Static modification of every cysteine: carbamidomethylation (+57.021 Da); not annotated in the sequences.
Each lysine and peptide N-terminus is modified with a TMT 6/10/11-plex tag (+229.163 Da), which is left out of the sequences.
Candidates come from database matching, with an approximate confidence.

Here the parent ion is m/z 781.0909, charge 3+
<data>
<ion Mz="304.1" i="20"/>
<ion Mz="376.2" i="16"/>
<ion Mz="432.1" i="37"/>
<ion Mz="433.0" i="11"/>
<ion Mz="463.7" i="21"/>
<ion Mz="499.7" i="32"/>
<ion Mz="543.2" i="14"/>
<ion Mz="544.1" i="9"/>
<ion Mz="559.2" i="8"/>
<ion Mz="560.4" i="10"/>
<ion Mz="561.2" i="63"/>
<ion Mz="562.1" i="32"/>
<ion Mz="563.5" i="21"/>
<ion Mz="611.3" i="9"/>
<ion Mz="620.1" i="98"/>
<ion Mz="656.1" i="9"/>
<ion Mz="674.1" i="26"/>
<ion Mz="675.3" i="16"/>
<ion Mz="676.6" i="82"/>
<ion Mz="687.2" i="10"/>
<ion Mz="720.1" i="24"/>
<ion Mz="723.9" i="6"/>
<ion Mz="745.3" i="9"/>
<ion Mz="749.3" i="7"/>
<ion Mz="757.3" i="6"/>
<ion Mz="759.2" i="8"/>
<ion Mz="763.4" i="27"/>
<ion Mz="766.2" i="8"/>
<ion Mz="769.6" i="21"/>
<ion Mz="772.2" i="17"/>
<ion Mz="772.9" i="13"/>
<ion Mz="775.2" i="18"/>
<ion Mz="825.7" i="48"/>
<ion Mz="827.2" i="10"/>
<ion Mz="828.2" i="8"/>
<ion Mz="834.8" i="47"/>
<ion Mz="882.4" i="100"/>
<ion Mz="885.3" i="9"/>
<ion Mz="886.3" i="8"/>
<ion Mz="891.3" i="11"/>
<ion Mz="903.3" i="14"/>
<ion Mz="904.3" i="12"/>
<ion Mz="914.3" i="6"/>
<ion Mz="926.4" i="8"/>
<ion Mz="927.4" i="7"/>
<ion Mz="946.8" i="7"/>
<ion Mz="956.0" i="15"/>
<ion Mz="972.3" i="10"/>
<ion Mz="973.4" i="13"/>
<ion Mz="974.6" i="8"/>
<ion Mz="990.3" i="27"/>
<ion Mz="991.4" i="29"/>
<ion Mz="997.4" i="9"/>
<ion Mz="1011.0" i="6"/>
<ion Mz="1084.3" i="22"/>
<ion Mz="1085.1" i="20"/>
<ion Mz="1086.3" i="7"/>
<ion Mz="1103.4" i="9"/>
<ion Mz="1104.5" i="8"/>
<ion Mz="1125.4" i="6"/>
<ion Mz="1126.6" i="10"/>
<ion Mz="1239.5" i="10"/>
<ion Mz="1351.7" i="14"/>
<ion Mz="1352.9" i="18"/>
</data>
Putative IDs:
#1 PGQVSEVAQLISQTLEQER - high, 99%
Modified residues: only the fixed ones
Calculated monoisotopic mass: 2340.2488 Da
Matched intensity: 53%
Backbone bonds with an ion: 14 of 18
Protein's organism: Homo sapiens
Order not fixed by the main ion series: P1-V4, S5-E6
Peaks accounted for:
| m/z | ion |
|---|---|
| 304.1 | y2+ |
| 432.1 | y3+ |
| 561.2 | y4+ |
| 674.1 | y5+ |
| 775.2 | y6+ |
| 903.3 | y7+ |
| 990.3 | y8+ |
| 1103.4 | y9+ |
| 611.3 | b4+ |
| 827.2 | b6+ |
| 926.4 | b7+ |
| 997.4 | b8+ |
| 1125.4 | b9+ |
| 563.5 | b9++ |
| 620.1 | b10++ |
| 1351.7 | b11+ |
| 676.6 | b11++ |
| 720.1 | b12++ |
| 834.8 | b14++ |
| 891.3 | b15++ |
| 1084.3 | b18++ |
| 656.1 | y5-H2O+ |
| 757.3 | y6-H2O+ |
| 885.3 | y7-H2O+ |
| 972.3 | y8-H2O+ |
| 973.4 | y8-NH3+ |
| 543.2 | y9-H2O++ or y4-H2O+ |
| 433.0 | y3+ iso1 |
| 974.6 | y8-NH3+ iso1 |
| 1104.5 | y9+ iso1 |

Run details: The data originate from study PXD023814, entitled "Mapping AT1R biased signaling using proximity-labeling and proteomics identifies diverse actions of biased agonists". The sample was prepared from Homo sapiens. Doxycycline-induced AT1R-APEX cells, biotin-phenol/H2O2 labeling, TCA precipitation, streptavidin enrichment, LysC/trypsin on-bead digestion, SL-TMT labeling and pooling, Sep-Pak C18; Orbitrap Fusion / Fusion Lumos LC-MS/MS. Sample details: material: cells (streptavidin-enriched proximity-labeled proteins); genotype: doxycycline-inducible AT1R-APEX overexpression; extract: biotin-streptavidin enrichment; method: TMT multiplexed labeling, Orbitrap. The digestion used trypsin. The method of fragmentation was CID. Fragment tolerance: 0.5 m/z.